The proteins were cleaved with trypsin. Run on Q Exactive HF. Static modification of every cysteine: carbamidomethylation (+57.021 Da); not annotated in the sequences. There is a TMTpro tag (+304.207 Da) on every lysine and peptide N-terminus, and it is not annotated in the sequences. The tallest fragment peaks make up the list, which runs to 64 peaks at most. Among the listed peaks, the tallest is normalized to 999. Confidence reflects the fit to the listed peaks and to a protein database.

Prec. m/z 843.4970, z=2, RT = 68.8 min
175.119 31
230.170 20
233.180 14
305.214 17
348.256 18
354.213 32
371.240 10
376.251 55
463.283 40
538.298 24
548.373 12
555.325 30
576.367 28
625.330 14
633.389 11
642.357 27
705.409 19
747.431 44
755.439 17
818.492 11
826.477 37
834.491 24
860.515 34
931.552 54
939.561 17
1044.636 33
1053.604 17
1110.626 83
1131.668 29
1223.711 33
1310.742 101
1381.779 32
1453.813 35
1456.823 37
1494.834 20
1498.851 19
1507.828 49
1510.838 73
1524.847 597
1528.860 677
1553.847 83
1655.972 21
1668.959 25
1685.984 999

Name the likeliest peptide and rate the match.
1. ASIGNIALSPSPVR - 99%

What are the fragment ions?
prec 1685.98
y13 1310.74
y11 1110.63
b1 376.25
b7 931.55
b5 747.43
b2 463.28
y8 826.48
b6 860.52
y12 1223.71
b8 1044.64
y3-NH3 354.21
y1 175.12
y5 555.33
b9 1131.67
b3 576.37
y6 642.36
prec-H2O 2+ 834.49
y5-NH3 538.30
b13-NH3 1494.83
a1 348.26
y10 1053.60
y7 755.44
y9 939.56
whole tag 305.21
y6-NH3 625.33
a3 548.37
b4 633.39
y3 371.24

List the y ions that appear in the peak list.
y1, y3, y5, y6, y7, y8, y9, y10, y11, y12 and y13.

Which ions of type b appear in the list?
b1, b2, b3, b4, b5, b6, b7, b8 and b9.